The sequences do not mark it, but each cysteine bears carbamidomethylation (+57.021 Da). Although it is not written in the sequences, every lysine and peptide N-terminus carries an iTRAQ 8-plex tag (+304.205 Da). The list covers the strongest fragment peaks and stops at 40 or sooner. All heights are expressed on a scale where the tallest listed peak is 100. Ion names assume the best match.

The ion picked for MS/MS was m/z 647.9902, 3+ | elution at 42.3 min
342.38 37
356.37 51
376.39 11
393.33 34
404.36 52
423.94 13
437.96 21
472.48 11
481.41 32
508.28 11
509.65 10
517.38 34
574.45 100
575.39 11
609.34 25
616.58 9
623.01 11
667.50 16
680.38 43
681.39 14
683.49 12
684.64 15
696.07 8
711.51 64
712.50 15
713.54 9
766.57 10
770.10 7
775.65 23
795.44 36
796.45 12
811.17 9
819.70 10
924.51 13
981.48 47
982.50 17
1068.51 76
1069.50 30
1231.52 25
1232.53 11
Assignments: 393.33 (y3) | 508.28 (y4) | 609.34 (y5) | 680.38 (y6) | 795.44 (y7) | 924.51 (y8) | 981.48 (y9) | 1068.51 (y10) | 1231.52 (y11) | 616.58 (y11^2+) | 770.10 (y14^2+) | 404.36 (b1) | 517.38 (b2) | 711.51 (b4) | 356.37 (b4^2+) | 437.96 (b5^2+) | 481.41 (b6^2+) | 509.65 (b7^2+) | 667.50 (b10^2+) | 775.65 (b12^2+) | 811.17 (b13^2+) | 623.01 (b9-H2O^2+) | 766.57 (b12-H2O^2+) | 376.39 (a1) | 683.49 (a4) | 574.45 (b3 or b8^2+) | 681.39 (y6 isotope) | 712.50 (b4 isotope) | 796.45 (y7 isotope) | 982.50 (y9 isotope) | 1069.50 (y10 isotope) | 1232.53 (y11 isotope)
Candidates, best first:
1. VIGHYSGEDATDAFR [confident, 99%]
Chemical formula: C78[13C]7H128N23[15N]O28 | Error: -2.4 ppm | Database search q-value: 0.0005 | Protein: Acyl-CoA 6-desaturase (Fads2, Q9Z122) | Location: 59-73 | Precursor neutral mass: 1940.949 Da | Stretches of unproven order: G3-H4, F14-R15

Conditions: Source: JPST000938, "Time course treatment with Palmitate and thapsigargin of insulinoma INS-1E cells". The sample was sourced from Rattus rattus. Sample conditions: material: INS-1E insulinoma cells; strain: INS-1E. The digesting enzyme was trypsin. Instrument: LTQ Orbitrap Velos (fragmentation by CID). Fragments were measured at unit resolution, so match them within 0.5 m/z.